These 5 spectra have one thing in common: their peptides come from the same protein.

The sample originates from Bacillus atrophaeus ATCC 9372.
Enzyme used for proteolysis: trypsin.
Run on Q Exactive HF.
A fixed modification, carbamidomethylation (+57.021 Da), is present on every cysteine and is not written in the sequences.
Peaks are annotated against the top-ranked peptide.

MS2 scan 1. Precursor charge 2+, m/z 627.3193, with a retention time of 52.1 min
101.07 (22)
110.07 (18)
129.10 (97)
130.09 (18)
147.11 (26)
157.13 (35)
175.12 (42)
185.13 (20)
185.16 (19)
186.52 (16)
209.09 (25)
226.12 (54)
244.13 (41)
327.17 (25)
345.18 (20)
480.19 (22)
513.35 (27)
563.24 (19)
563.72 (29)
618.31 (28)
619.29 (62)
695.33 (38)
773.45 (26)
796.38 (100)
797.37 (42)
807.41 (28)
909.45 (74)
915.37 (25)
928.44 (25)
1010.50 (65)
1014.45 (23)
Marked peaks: 101.07 -> immonium Q, 175.12 -> y1, 226.12 -> b2-H2O, 244.13 -> b2, 327.17 -> b3-H2O, 345.18 -> b3, 618.31 -> parent-H2O++, 695.33 -> y5, 796.38 -> y6, 909.45 -> y7, 1010.50 -> y8
Candidates:
  DKTITFMNQR (99%)

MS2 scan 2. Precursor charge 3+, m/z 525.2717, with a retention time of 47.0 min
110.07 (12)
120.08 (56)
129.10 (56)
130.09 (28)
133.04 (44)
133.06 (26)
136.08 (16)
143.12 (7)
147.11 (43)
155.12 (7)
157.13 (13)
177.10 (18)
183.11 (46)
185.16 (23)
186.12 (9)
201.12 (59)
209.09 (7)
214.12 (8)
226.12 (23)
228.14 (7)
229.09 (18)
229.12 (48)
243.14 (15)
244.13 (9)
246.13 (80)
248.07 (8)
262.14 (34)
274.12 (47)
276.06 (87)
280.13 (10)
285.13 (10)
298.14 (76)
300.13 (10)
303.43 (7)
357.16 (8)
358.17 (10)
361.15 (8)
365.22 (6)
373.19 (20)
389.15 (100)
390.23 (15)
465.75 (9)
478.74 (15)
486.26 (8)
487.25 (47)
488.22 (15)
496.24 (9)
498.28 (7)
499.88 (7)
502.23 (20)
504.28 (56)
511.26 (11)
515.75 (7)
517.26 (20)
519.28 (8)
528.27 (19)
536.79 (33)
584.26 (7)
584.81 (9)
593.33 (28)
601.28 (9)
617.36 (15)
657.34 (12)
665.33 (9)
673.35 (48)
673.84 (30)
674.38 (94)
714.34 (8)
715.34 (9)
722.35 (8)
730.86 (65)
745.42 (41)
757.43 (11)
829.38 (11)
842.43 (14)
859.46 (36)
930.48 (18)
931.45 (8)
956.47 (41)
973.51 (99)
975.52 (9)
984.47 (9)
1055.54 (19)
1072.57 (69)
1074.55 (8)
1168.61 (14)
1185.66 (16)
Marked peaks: 129.10 -> y1-H2O, 130.09 -> y1-NH3, 133.04 -> immonium C(cam), 147.11 -> y1, 186.12 -> int. VN-CO, 201.12 -> a2, 214.12 -> int. VN, 228.14 -> int. IN, 229.09 -> int. NN, 229.12 -> b2, 243.14 -> int. NK, 244.13 -> y2-H2O, 246.13 -> int. CL-CO, 262.14 -> y2, 274.12 -> int. CL, 276.06 -> int. DC, 300.13 -> int. NNA, 358.17 -> int. NKD, 361.15 -> a3, 373.19 -> int. CLV, 389.15 -> b3, 390.23 -> y3, 478.74 -> y9-NH3++, 486.26 -> y4-H2O, 487.25 -> y9++, 488.22 -> int. DCLV, 502.23 -> b4, 504.28 -> y4, 528.27 -> y10-NH3++, 536.79 -> y10++, 584.81 -> y11-NH3++, 593.33 -> y11++, 617.36 -> y5, 673.35 -> y12++, 674.38 -> y6, 714.34 -> b13++, 715.34 -> b6, 722.35 -> y13-NH3++, 730.86 -> y13++, 745.42 -> y7, 829.38 -> b7, 842.43 -> y8-NH3, 859.46 -> y8, 956.47 -> y9-NH3, 973.51 -> y9, 1055.54 -> y10-NH3, 1072.57 -> y10, 1185.66 -> y11
Candidates:
  IDCLVNNAGINKDK (99%)

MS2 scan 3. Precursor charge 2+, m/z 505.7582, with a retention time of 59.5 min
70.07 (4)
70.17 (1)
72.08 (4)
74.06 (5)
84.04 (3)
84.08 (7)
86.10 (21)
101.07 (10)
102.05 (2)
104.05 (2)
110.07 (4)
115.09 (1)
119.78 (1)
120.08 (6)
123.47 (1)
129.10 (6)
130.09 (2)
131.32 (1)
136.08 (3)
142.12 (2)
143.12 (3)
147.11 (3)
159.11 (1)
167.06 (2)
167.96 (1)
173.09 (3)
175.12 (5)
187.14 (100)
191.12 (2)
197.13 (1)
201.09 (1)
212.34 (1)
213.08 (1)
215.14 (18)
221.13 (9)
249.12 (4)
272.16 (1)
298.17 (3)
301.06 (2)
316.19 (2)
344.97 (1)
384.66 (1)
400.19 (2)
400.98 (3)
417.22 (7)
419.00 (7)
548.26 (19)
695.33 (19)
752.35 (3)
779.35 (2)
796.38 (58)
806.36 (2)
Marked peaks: 74.06 -> a1, 84.04 -> immonium Q-NH3, 86.10 -> immonium L/I, 101.07 -> immonium Q, 104.05 -> immonium M, 120.08 -> immonium F, 175.12 -> y1, 187.14 -> a2, 197.13 -> b2-H2O, 215.14 -> b2, 221.13 -> int. TF-CO, 249.12 -> int. TF, 298.17 -> b3-H2O, 316.19 -> b3, 400.19 -> y3-NH3, 417.22 -> y3, 548.26 -> y4, 695.33 -> y5, 779.35 -> y6-NH3, 796.38 -> y6
Candidates:
  TITFMNQR (99%)

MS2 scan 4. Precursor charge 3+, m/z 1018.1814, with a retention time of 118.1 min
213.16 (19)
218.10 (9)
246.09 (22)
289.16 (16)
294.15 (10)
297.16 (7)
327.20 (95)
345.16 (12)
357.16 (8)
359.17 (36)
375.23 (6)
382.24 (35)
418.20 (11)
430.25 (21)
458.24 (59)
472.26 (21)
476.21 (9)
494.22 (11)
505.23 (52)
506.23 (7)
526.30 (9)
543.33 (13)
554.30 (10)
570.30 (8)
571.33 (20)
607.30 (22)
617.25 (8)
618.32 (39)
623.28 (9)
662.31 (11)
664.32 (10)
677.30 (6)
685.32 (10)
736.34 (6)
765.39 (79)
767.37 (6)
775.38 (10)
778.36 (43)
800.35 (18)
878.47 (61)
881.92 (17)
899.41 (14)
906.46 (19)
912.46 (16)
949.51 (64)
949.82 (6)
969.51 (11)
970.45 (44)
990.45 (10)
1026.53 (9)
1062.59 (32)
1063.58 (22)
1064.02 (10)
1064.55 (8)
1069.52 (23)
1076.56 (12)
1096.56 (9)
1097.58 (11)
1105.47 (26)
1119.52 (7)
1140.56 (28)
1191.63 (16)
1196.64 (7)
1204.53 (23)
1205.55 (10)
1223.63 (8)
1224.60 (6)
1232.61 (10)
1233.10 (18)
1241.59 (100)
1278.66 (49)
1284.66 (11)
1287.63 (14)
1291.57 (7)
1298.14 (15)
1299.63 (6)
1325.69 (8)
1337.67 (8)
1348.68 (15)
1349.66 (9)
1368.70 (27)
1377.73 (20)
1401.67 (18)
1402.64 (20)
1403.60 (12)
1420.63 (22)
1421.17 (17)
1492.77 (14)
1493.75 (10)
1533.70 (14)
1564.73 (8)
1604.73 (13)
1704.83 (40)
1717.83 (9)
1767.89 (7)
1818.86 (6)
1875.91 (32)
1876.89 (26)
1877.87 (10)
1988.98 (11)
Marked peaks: 213.16 -> b2, 218.10 -> int. NM-CO, 246.09 -> int. NM, 289.16 -> y2, 327.20 -> b3, 345.16 -> int. VNM, 357.16 -> int. PMQ, 359.17 -> int. NMI, 418.20 -> y3, 430.25 -> a4, 458.24 -> b4, 494.22 -> int. PMQH, 505.23 -> y4, 543.33 -> a5, 554.30 -> b5-NH3, 571.33 -> b5, 607.30 -> int. PMQHL, 618.32 -> y5, 664.32 -> int. PMQHLG, 765.39 -> y6, 878.47 -> y7, 949.51 -> y8, 1062.59 -> y9, 1191.63 -> y10, 1233.10 -> y22-NH3++, 1241.59 -> y22++, 1278.66 -> y11, 1298.14 -> y23++, 1348.68 -> b12, 1377.73 -> y12, 1492.77 -> y13, 1704.83 -> y15, 1875.91 -> y17, 1988.98 -> y18
Candidates:
  LVNMIPMQHLGNPDDVSELALFLSENR (99%)

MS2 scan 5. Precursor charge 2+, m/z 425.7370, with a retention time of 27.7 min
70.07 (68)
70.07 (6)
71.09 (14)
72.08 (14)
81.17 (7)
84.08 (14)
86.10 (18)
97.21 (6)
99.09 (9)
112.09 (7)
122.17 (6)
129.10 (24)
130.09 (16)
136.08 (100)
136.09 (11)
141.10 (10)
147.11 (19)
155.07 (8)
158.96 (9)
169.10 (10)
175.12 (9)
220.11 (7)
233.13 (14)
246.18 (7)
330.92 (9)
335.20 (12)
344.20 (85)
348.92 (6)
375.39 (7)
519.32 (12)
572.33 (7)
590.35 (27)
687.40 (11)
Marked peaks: 70.07 -> immonium P, 72.08 -> immonium V, 84.08 -> immonium K-NH3, 129.10 -> y1-H2O, 130.09 -> y1-NH3, 136.08 -> immonium Y, 141.10 -> int. PA-CO, 147.11 -> y1, 169.10 -> int. PA, 233.13 -> a2, 246.18 -> y2, 335.20 -> y7-H2O++, 344.20 -> y7++, 519.32 -> y5, 572.33 -> y6-H2O, 590.35 -> y6, 687.40 -> y7
Candidates:
  YPATTAVK (99%)

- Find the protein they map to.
  3-oxoacyl-(Acyl-carrier-protein) reductase (BATR1942_00935, A0ABM5LTX5).

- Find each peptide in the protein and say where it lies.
  YPATTAVK (47-54), IDCLVNNAGINKDK (77-90), DKTITFMNQR (89-98), TITFMNQR (91-98), LVNMIPMQHLGNPDDVSELALFLSENR (194-220).

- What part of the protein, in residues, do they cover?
  A total of 57 of 237 residues (24%).